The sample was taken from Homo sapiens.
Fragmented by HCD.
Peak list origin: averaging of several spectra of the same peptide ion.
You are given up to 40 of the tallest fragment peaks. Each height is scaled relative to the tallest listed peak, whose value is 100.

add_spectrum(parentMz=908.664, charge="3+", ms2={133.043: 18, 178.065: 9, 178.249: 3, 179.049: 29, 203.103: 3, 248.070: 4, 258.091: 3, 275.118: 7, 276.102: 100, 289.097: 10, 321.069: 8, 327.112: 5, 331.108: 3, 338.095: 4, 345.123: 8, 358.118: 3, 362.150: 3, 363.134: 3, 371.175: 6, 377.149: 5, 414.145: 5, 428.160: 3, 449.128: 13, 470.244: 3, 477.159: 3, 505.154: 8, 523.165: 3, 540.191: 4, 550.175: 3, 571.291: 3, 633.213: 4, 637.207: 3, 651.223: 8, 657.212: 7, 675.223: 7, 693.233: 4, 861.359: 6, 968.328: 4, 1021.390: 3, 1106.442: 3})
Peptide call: TTC(+57.02)C(+57.02)QPIC(+57.02)VTSC(+57.02)C(+57.02)QPSC(+57.02)C(+57.02)STPC(+57.02) - 0.90
Mods: carbamidomethylation on C3, carbamidomethylation on C4, carbamidomethylation on C8, carbamidomethylation on C12, carbamidomethylation on C13, carbamidomethylation on C17, carbamidomethylation on C18 and carbamidomethylation on C22; Formula: C101H166N32O40S8; Theoretical neutral mass: 2722.9705 Da; Intensity explained: 79%; Cleavages seen: 10 of 21; Source protein: Keratin-associated protein 9-3 (KRTAP9-3, Q9BYQ3); Position in protein: 59-80; Taxon: Homo sapiens; Order taken from the database: P6-I7, V9-Q14, P15-S19
Ion assignments: 133.043 Imm-C(cam), 179.049 y(1), 203.103 b(2), 248.070 internal SC(+57.02), 258.091 y(2)-H2O, 276.102 y(2), 289.097 internal C(+57.02)Q, 321.069 internal C(+57.02)C(+57.02), 345.123 b(3)-H2O, 363.134 b(3), 371.175 internal PIC(+57.02), 377.149 y(3), 449.128 internal C(+57.02)C(+57.02)Q, 470.244 internal PIC(+57.02)V, 505.154 b(4)-H2O, 523.165 b(4), 550.175 internal TC(+57.02)C(+57.02)Q, 571.291 internal PIC(+57.02)VT, 633.213 b(5)-H2O, 651.223 b(5), 693.233 internal PSC(+57.02)C(+57.02)ST, 861.359 b(7), 968.328 y(8), 1021.390 b(8)